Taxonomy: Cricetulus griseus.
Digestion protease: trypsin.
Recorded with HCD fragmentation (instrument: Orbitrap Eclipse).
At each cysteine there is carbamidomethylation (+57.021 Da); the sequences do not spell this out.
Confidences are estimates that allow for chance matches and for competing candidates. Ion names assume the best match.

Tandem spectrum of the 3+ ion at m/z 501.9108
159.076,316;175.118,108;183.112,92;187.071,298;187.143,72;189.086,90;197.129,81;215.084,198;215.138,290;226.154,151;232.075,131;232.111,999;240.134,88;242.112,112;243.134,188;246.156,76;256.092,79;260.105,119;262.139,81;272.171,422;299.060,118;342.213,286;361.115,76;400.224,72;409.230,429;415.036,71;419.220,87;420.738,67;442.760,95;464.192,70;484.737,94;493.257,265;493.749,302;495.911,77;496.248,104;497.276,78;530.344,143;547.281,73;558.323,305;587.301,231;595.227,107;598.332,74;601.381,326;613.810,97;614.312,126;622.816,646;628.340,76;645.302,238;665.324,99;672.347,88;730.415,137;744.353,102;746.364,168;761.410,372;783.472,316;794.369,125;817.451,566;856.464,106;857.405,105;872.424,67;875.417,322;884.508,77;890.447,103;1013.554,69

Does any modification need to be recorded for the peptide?
Negative.

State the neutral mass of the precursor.
M = (m/z − 1.00728) × 3 = 1502.711 Da.

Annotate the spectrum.
232.111 → a2
622.816 → y12(2+)
783.472 → y8
558.323 → y6
587.301 → y11(2+)
614.312 → y12-NH3(2+)
260.105 → b2
496.248 → precursor-H2O(3+) iso1
613.810 → y12-H2O(2+)
442.760 → y9(2+)
672.347 → y13(2+)
884.508 → y9
495.911 → precursor-H2O(3+)
361.115 → internal-ACE
1013.554 → y10

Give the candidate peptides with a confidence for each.
CVACETPKPGTGVK
Confidence in the match: firm

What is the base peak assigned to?
At m/z 232.111 the ion is a2, which denotes the first 2 residues (CV), charge 1+, minus CO.

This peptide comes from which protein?
Nuclear pore complex protein Nup153 (Nup153, A0A8C2MQX2), residues 737 to 750 (shared; other genes: 1).